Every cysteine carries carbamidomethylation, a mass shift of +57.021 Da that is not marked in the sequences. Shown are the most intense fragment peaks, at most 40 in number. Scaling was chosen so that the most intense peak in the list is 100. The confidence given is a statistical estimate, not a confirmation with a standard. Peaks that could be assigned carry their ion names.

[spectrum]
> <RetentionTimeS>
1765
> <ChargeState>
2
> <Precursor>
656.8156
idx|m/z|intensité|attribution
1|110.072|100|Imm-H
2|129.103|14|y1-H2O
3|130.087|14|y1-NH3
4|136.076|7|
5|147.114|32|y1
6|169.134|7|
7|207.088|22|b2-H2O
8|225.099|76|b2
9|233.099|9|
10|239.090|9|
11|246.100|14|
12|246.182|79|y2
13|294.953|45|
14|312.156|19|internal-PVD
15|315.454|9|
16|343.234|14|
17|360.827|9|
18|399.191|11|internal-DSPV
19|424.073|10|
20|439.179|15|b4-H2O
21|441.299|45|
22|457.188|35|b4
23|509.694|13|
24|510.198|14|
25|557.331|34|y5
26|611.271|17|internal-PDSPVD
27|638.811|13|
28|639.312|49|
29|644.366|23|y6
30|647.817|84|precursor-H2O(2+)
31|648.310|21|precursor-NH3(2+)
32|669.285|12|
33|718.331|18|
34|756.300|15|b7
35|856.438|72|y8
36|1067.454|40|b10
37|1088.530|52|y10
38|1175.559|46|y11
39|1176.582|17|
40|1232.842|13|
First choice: HSTMPDSPVDVK, probability 0.99
Formula: C55H89N15O20S
Calculated mass: 1311.6129 Da
Intensity explained: 72%
Bond coverage: 7 of 11
Protein match: Protein CBFA2T1 (RUNX1T1, Q06455)
Residues: 35-46
Residues the ladder does not order: T3-M4, P5-D6, P8-D10

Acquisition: Organism of origin: Homo sapiens. Protease for the digest: trypsin. The fragmentation method was HCD.